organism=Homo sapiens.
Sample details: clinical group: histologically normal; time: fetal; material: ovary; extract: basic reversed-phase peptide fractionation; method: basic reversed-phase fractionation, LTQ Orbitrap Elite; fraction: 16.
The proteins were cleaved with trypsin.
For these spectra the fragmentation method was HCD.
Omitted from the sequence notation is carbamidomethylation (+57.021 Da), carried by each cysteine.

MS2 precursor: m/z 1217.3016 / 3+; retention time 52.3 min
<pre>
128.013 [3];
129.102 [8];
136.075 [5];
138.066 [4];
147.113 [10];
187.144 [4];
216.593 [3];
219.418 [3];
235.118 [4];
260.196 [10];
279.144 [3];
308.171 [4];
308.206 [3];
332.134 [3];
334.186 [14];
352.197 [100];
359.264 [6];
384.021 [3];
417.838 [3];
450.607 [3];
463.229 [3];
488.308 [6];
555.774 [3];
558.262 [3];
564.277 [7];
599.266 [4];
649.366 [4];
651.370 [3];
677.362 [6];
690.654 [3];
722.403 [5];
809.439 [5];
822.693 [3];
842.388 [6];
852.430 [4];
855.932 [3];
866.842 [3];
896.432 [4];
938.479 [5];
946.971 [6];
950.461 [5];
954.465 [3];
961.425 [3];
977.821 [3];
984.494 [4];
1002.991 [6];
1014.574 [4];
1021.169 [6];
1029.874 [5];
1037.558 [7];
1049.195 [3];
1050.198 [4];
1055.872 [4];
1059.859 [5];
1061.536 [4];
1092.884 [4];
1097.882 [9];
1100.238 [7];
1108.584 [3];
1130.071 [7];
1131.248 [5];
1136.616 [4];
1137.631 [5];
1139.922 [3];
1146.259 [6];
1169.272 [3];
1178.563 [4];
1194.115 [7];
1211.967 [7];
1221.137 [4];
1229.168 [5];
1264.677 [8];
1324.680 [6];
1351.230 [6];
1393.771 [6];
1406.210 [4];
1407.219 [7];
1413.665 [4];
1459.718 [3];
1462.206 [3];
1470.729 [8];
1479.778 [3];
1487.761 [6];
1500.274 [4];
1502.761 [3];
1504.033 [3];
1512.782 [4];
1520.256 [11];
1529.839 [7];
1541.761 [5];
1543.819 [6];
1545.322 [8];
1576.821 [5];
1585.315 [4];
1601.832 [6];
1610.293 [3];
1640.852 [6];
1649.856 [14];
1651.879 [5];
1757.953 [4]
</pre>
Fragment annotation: 129.102 = y(1)-H2O, 136.075 = imm Y, 147.113 = y(1), 187.144 = a(2), 235.118 = internal-HP, 260.196 = y(2), 334.186 = b(3)-H2O, 352.197 = b(3), 359.264 = y(3), 463.229 = internal-LHPD, 488.308 = y(4), 564.277 = b(5), 599.266 = internal-PDLGTD, 649.366 = a(6), 651.370 = y(5), 677.362 = b(6), 722.403 = y(6), 809.439 = y(7), 938.479 = y(8), 946.971 = b(16)++, 950.461 = b(9), 1002.991 = b(17)-NH3++, 1037.558 = y(9), 1061.536 = b(10)-NH3, 1100.238 = y(28)+++, 1136.616 = y(10), 1229.168 = y(20)++, 1264.677 = y(11), 1500.274 = b(26)++, 1512.782 = y(13)-NH3, 1529.839 = y(13), 1543.819 = y(26)++, 1640.852 = y(28)-H2O++, 1649.856 = y(28)++, 1757.953 = y(15)
Best candidate: TLHPDLGTDKDKEQWKEVHKQVVESAYEVIK
Conf.: 99%
Modified residues: none
Calculated mass: 3648.8788 Da
Precursor mass error: +1.1 ppm
Explained intensity: 52%
Measured neutral mass: 3648.883 Da
Order not shown by the fragments: T1-H3, P4-D5, G7-D9, K10-D11, K12-K16, E17-V18, H19-K20